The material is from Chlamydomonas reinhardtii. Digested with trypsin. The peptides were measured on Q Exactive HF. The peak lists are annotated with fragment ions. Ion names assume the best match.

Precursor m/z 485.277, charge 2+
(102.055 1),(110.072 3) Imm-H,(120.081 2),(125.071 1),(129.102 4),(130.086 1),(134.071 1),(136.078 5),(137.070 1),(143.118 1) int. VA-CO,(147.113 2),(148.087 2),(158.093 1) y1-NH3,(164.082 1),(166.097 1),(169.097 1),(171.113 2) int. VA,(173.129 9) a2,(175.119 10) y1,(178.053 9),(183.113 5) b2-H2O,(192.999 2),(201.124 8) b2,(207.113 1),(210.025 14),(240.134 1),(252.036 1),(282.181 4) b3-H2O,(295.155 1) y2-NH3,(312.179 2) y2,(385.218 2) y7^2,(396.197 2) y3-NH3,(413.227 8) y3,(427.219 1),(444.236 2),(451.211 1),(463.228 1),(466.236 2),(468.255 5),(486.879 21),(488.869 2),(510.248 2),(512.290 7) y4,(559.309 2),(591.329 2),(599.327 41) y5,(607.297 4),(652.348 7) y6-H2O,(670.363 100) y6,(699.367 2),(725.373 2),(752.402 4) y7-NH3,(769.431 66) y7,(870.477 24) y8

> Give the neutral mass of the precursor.
From (m/z − 1.00728) × 2 we get 968.539 Da.

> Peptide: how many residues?
9 residues.

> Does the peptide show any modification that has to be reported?
None.

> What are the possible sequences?
VTVASVTHR 0.99

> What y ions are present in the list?
y1, y2, y3, y4, y5, y6, y7 and y8.

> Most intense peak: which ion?
The peak at m/z 670.363 comes from y6, that is, the last 6 residues (ASVTHR), charge 1+.